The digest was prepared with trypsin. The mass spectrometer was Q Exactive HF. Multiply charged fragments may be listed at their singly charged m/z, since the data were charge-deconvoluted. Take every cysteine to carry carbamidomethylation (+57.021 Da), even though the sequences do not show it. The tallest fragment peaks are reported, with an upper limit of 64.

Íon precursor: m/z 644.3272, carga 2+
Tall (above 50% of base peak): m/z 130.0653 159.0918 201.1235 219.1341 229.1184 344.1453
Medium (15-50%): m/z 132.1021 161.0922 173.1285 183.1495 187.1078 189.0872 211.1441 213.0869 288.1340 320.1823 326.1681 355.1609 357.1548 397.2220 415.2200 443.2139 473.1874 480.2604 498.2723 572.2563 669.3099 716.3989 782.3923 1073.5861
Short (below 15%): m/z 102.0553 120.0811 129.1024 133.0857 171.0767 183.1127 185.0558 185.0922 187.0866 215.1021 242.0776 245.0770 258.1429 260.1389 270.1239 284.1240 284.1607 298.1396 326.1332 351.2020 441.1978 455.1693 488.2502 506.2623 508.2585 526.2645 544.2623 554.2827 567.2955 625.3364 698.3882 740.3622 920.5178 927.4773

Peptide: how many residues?
Peptide length = 11 residues.

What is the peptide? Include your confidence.
VEDVEPIWTSL (confident, 99%)

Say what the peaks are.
[(219.13, "y2"), (344.15, "b3"), (159.09, "immonium W"), (201.12, "a2"), (229.12, "b2"), (189.09, "TS internal"), (132.10, "y1"), (211.14, "PI internal"), (397.22, "PIW internal"), (183.15, "PI-CO internal"), (288.13, "WT internal"), (572.26, "b5"), (473.19, "EDVE internal"), (320.18, "y3"), (782.39, "b7"), (443.21, "b4"), (498.27, "PIWT internal"), (161.09, "TS-CO internal"), (415.22, "a4"), (187.11, "DV-CO internal"), (669.31, "b6"), (716.40, "y6"), (215.10, "DV internal"), (245.08, "ED internal"), (260.14, "WT-CO internal"), (506.26, "y4"), (326.13, "b3-H2O"), (488.25, "y4-H2O"), (526.26, "EPIW internal"), (441.20, "DVEP internal"), (270.12, "WT-H2O internal"), (698.39, "y6-H2O"), (102.06, "immonium E"), (171.08, "TS-H2O internal"), (544.26, "a5")]